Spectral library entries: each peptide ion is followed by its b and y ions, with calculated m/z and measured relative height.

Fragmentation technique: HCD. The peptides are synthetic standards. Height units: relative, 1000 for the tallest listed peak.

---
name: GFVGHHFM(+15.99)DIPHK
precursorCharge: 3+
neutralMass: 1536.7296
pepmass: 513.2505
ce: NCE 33
mass_to_charge: [147.113,191.116,205.097,284.172,304.166,381.224,452.223,494.309,520.753,522.721,579.263,589.282,617.793,667.327,756.371,903.439,1040.498,1157.520]
h: [500,79,571,168,83,460,70,131,285,72,76,250,964,1000,137,106,73,79]
label: ["y1","y3^2+","b2","y2","b3","y3","y7^2+","y4","y8^2+","b9^2+","b10^2+","y9^2+","y10^2+","y11^2+","y6","y7","y8","b10"]

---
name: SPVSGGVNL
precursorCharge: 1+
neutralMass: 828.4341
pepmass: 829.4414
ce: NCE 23
mass_to_charge: [185.092,246.145,284.160,345.213,371.193,428.214,459.256,485.235,546.288,584.304,645.357,698.347,742.409]
h: [19,108,82,23,108,110,112,231,436,1000,63,386,54]
label: ["b2","y2","b3","y3","b4","b5","y5","b6","y6","b7","y7","b8","y8"]

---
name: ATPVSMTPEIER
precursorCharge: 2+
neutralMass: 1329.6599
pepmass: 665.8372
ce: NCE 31
mass_to_charge: [173.092,175.119,270.145,304.162,417.246,546.288,579.795,630.319,643.341,744.389,875.429,962.461,1061.530,1158.582]
h: [34,41,18,6,22,5,259,8,331,218,193,1000,173,136]
label: ["b2","y1","b3","y2","y3","y4","y10^2+","y11^2+","y5","y6","y7","y8","y9","y10"]

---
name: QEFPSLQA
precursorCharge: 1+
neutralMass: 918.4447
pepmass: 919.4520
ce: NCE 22
mass_to_charge: [218.114,258.108,331.198,405.177,502.230,515.282,589.262,662.351,702.346,791.393,830.404]
h: [41,21,36,72,17,1000,37,323,298,8,272]
label: ["y2","b2","y3","b3","b4","y5","b5","y6","b6","y7","b7"]

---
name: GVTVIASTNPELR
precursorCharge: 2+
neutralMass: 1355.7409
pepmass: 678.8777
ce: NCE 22
mass_to_charge: [157.097,175.119,258.145,288.203,357.213,417.246,444.233,470.297,500.775,514.298,541.334,550.309,600.833,628.341,729.389,816.421,843.457,887.458,1000.542,1069.552,1099.611,1182.636,1200.658]
h: [24,28,148,31,356,4,5,257,62,240,195,60,90,236,246,650,32,1000,609,4,68,11,26]
label: ["b2","y1","b3","y2","b4","y3","y8^2+","b5","y9^2+","y4","b6","y10^2+","y11^2+","y5","y6","y7","b9","y8","y9","b11","y10","b12","y11"]

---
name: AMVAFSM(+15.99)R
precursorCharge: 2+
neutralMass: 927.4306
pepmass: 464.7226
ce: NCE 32
mass_to_charge: [175.119,203.085,278.631,302.153,314.150,322.154,363.684,373.190,409.186,556.255,627.292,726.360,857.401]
h: [111,1000,43,256,10,27,18,35,200,564,951,529,12]
label: ["y1","b2","y4^2+","b3","y5^2+","y2","y6^2+","b4","y3","y4","y5","y6","y7"]

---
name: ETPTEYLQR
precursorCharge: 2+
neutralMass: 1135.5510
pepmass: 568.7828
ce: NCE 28
mass_to_charge: [175.119,231.098,303.178,328.150,405.211,416.262,429.198,453.738,504.261,558.241,579.325,708.367,721.304,809.415,906.468,1007.516]
h: [34,59,45,32,7,74,2,1000,26,1,149,131,1,122,226,1]
label: ["y1","b2","y2","b3","y6^2+","y3","b4","y7^2+","y8^2+","b5","y4","y5","b6","y6","y7","y8"]